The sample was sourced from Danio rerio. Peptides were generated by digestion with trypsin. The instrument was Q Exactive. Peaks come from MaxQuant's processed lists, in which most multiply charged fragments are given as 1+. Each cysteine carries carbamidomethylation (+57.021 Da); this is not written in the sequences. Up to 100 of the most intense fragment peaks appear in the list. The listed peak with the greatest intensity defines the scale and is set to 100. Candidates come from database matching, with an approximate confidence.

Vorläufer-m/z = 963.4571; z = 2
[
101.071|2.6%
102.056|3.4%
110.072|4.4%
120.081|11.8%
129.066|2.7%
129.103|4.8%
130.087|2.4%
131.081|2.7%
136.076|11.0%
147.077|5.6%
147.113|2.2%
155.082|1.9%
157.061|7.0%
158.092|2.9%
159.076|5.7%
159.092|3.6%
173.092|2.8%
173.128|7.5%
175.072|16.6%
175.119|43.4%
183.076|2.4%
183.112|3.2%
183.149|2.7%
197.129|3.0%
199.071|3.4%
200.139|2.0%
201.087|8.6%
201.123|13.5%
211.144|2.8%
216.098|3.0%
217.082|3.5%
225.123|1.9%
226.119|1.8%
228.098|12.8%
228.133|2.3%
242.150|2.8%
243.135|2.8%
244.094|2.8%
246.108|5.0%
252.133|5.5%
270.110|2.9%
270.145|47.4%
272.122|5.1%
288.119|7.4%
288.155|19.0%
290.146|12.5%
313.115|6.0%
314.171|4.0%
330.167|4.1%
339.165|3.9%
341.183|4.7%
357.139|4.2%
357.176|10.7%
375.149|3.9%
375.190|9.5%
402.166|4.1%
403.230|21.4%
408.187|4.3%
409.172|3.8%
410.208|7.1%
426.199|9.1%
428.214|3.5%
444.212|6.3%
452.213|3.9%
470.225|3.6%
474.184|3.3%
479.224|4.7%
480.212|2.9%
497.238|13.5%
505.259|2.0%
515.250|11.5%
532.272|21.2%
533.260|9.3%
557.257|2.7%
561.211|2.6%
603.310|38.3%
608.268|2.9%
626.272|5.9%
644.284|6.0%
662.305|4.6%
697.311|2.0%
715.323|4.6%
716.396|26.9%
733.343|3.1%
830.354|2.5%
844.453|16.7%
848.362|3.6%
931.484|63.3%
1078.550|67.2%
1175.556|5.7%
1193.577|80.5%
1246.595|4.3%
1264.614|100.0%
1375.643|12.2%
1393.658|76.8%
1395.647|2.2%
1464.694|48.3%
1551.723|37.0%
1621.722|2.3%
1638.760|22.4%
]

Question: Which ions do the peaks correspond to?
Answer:
m/z 101.071: Q immonium
m/z 102.056: E immonium
m/z 120.081: F immonium
m/z 131.081: SA-28 internal
m/z 147.077: a2
m/z 157.061: b2-18
m/z 158.092: y1-17
m/z 159.076: SA internal
m/z 173.092: AE-28 internal
m/z 173.128: SL-28 internal
m/z 175.072: b2
m/z 175.119: y1
m/z 183.076: AE-18 internal
m/z 183.112: SL-18 internal
m/z 201.087: AE internal
m/z 201.123: SL internal
m/z 216.098: SQ internal
m/z 225.123: EL-18 internal
m/z 228.098: SSA-18 internal
m/z 242.150: QL internal
m/z 243.135: EL internal
m/z 246.108: SSA internal
m/z 270.110: SAE-18 internal
m/z 270.145: b3-18
m/z 272.122: AEA internal
m/z 288.119: SAE internal
m/z 288.155: b3
m/z 290.146: y2
m/z 314.171: LAE internal
m/z 357.176: b4-18
m/z 375.149: SSAE internal
m/z 375.190: b4
m/z 403.230: y3
m/z 444.212: b5-18
m/z 505.259: a6
m/z 515.250: b6-18
m/z 532.272: y4
m/z 533.260: b6
m/z 603.310: y5
m/z 644.284: b7-18
m/z 662.305: b7
m/z 715.323: b8-18
m/z 716.396: y6
m/z 733.343: b8
m/z 830.354: b9-18
m/z 844.453: y7
m/z 848.362: b9
m/z 931.484: y8
m/z 1078.550: y9
m/z 1193.577: y10
m/z 1246.595: y11-18
m/z 1264.614: y11
m/z 1375.643: y12-18
m/z 1393.658: y12
m/z 1464.694: y13
m/z 1551.723: y14
m/z 1621.722: y15-17
m/z 1638.760: y15

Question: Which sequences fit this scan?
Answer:
- SSLSSAEADFSQLAELDR	confident, 99%

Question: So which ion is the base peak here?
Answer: The peak at m/z 1264.614 is assigned to y11, which represents the last 11 residues (ADFSQLAELDR), charge 1+.

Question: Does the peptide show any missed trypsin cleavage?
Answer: No missed cleavages.